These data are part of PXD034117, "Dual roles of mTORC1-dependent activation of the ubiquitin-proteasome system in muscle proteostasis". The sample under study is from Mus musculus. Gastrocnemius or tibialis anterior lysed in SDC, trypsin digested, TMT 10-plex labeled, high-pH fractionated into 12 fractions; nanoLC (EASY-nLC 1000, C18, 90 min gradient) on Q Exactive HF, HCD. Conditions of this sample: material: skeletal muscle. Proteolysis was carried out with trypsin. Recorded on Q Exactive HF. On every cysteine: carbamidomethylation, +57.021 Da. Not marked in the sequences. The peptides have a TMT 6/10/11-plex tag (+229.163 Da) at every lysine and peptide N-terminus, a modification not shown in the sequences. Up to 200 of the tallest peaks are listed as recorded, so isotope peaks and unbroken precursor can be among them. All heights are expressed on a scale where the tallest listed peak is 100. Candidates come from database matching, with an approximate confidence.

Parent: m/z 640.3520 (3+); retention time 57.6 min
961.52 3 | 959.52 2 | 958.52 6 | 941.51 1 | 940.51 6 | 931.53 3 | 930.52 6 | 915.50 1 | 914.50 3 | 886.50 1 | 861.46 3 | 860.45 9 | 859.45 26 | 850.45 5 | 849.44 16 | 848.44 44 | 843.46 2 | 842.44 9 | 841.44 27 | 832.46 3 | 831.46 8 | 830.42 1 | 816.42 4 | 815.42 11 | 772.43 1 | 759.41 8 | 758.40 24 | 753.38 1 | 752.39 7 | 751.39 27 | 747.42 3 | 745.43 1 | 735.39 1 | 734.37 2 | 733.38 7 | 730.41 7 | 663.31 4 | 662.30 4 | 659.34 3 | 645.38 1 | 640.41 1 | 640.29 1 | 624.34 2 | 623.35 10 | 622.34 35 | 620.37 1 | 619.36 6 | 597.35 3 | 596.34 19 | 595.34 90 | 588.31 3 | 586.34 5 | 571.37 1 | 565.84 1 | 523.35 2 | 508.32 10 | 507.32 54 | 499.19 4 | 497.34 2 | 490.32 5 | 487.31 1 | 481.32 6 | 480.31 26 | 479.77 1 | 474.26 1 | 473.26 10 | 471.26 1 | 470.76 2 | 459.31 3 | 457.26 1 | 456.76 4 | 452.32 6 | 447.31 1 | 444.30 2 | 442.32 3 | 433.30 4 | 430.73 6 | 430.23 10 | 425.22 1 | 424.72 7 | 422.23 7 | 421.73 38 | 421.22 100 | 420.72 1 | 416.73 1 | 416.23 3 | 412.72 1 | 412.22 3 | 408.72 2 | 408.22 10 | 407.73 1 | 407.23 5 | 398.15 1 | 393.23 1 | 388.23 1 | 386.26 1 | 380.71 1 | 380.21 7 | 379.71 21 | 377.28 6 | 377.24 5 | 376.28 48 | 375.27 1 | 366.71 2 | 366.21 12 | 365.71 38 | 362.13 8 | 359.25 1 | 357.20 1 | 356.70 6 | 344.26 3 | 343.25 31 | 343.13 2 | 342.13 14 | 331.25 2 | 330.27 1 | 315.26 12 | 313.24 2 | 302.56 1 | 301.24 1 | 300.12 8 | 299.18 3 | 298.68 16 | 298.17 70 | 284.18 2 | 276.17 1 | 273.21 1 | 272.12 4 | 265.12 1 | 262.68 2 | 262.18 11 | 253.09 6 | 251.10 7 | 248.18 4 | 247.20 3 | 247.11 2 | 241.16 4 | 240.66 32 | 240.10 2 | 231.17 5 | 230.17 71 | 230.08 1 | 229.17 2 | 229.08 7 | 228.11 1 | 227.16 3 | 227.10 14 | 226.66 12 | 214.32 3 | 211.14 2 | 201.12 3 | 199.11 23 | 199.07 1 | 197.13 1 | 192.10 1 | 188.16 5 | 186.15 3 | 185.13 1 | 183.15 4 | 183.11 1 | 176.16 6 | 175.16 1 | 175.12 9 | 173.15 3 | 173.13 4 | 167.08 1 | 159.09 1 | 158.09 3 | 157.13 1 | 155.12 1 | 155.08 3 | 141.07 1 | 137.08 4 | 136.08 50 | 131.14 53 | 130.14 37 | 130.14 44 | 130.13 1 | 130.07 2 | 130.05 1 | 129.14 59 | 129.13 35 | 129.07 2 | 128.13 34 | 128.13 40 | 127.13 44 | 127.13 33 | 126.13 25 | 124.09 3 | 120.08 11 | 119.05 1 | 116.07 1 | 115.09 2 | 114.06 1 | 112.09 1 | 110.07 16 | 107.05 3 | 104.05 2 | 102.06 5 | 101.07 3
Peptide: LHDYTVLPEDMK (secure)
Chemical formula: C81[13C]8H141N17[15N]2O25S | Theoretical neutral mass: 1918.0276 Da | Intensity explained: 81% | Backbone bonds with an ion: 11 of 11 | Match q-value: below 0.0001 | Protein match: Nebulin-related-anchoring protein (Nrap, Q80XB4) | Protein positions: 653-664 | Organism: Mus musculus | Neutral mass: 1918.034 Da
Assignments:
y1 +K 376.28
y2 +M 507.32
y3 +D 622.34
y4 +E 751.39
y5 +P 848.44
y5²⁺ 424.72
y6 +L 961.52
b1 +L 343.25
b2 +H 480.31
b2²⁺ 240.66
b3 +D 595.34
b3²⁺ 298.17
b4 +Y 758.40
b4²⁺ 379.71
b5 +T 859.45
b5²⁺ 430.23
b6 +V 958.52
b6²⁺ 479.77
y1-NH3 359.25
y4-H2O 733.38
y5-H2O 830.42
b5-H2O 841.44
b5-H2O²⁺ 421.22
b6-H2O 940.51
b6-H2O²⁺ 470.76
a1 315.26
a2 452.32
a4 730.41
a5 831.46
a6 930.52
internal TV-CO 173.13
internal TV-H2O 183.11
internal LP-CO 183.15
internal PE-CO 199.11
internal TV 201.12
internal LP 211.14
internal PE 227.10
internal YT-H2O 247.11
internal HD 253.09
internal YT 265.12
internal PED 342.13
immonium E 102.06
immonium M 104.05
immonium H 110.07
immonium Y 136.08
cleaved tag 230.17
reporter ion 126.13
reporter ion 127.13
reporter ion 127.13
reporter ion 128.13
reporter ion 128.13
reporter ion 129.13
reporter ion 129.14
reporter ion 130.13
reporter ion 130.14
reporter ion 130.14
reporter ion 131.14
immonium Y+i 137.08
internal PE+i 228.11
cleaved tag+i 231.17
b2²⁺+i 241.16
b3²⁺+i 298.68
b3²⁺+2i 299.18
internal PED+i 343.13
b1+i 344.26
y1+i 377.28
b4²⁺+i 380.21
b4²⁺+2i 380.71
b5-H2O²⁺+i 421.73
b5-H2O²⁺+2i 422.23
y5²⁺+i 425.22
b5²⁺+i 430.73
b6-H2O²⁺+i 471.26
b2+i 481.32
y2+i 508.32
b3+i 596.34
b3+2i 597.35
y3+i 623.35
y4-H2O+i 734.37
y4+i 752.39
b4+i 759.41
a5+i 832.46
b5-H2O+i 842.44
y5+i 849.44
y5+2i 850.45
b5+i 860.45
b5+2i 861.46
a6+i 931.53
b6-H2O+i 941.51
b6+i 959.52